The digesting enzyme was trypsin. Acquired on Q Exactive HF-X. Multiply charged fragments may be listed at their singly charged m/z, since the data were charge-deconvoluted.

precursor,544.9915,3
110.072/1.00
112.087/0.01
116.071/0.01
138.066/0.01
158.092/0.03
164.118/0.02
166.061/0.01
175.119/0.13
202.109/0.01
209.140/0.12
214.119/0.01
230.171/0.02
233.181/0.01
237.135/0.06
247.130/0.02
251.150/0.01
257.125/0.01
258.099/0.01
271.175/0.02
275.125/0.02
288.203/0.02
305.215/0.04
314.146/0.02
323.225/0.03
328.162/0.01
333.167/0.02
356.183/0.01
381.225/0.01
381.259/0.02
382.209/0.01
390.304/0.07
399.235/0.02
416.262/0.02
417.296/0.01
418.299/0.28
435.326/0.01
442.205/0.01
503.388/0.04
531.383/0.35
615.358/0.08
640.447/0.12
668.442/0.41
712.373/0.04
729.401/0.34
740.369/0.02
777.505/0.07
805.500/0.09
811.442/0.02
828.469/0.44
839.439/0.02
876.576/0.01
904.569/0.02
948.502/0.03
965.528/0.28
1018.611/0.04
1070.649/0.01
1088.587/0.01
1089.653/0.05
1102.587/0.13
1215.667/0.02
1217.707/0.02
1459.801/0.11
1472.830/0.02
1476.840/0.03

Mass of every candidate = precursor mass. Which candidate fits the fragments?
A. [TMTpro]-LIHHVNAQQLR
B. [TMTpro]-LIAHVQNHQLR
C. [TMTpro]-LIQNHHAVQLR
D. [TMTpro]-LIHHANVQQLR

Best fit: A
Ion types: b and y; matched: 17 for A, 8 for B, 8 for C and 13 for D.

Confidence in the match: 0.99
Assignments: 110.072 is imm H | 828.469 is y7+ | 668.442 is b3+ | 531.383 is b2+ | 729.401 is y6+ | 965.528 is y8+ | 418.299 is b1+ | 175.119 is y1+ | 1102.587 is y9+ | 209.140 is internal HV-CO | 640.447 is a3+ | 805.500 is b4+ | 615.358 is y5+ | 777.505 is a4+ | 390.304 is a1+ | 237.135 is internal HV | 1089.653 is b7+ | 712.373 is y6-NH3+ | 305.215 is intact tag | 1018.611 is b6+ | 503.388 is a2+ | 158.092 is y1-NH3+ | 948.502 is y8-NH3+ | 811.442 is y7-NH3+ | 904.569 is b5+ | 275.125 is internal HH | 399.235 is y3-NH3+ | 288.203 is y2+ | 1215.667 is y10+ | 314.146 is internal NAQ | 1217.707 is b8+ | 416.262 is y3+ | 271.175 is y2-NH3+ | 247.130 is internal HH-CO | 876.576 is a5+ | 257.125 is internal QQ | 112.087 is imm R-NH3 | 251.150 is internal IH | 442.205 is internal NAQQ | 328.162 is internal AQQ | 214.119 is internal VN